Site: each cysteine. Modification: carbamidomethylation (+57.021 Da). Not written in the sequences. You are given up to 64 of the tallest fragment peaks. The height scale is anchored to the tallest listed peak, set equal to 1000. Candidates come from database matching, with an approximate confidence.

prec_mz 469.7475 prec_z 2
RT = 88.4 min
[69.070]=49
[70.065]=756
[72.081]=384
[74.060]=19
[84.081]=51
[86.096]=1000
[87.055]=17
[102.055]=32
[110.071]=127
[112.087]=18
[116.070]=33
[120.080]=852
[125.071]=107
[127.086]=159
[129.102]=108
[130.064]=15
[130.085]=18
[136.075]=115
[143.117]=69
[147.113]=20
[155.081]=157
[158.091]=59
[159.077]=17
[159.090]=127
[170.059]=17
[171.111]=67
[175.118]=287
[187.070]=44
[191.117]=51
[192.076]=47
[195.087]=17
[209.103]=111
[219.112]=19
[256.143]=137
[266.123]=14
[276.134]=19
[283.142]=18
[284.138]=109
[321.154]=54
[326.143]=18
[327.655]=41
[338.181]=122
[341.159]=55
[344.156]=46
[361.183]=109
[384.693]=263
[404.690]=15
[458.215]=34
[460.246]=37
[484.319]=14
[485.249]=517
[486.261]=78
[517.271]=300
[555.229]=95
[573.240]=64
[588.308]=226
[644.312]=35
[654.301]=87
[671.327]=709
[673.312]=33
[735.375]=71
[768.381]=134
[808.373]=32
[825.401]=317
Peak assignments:
70.065,imm. P
86.096,imm. L/I
112.087,imm. R-NH3
120.080,imm. F
127.086,int GP-CO
136.075,imm. Y
143.117,a2
155.081,int GP
158.091,y1-NH3
159.090,imm. W
171.111,b2
175.118,y1
256.143,int PW-CO
284.138,int PW
321.154,y2-NH3
327.655,y4-NH3²⁺
338.181,y2
341.159,int GPW
384.693,y5²⁺
404.690,y6-NH3²⁺
485.249,y3
654.301,y4-NH3
671.327,y4
768.381,y5
808.373,y6-NH3
825.401,y6
Call: IGPWFYR
Estimated confidence: secure, 99%
Mods: none
Precursor error: -0.6 ppm
Share of listed intensity explained: 71%
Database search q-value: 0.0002
Source protein: Prostaglandin E synthase 2 (MEDL_3533, A0A8S3Q231)
Position in protein: 351-357
Stretches of unproven order: none

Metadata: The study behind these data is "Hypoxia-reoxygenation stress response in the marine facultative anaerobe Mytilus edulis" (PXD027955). The material is from Mytilus edulis. Protease for the digest: trypsin. Mass spectrometer: Q Exactive.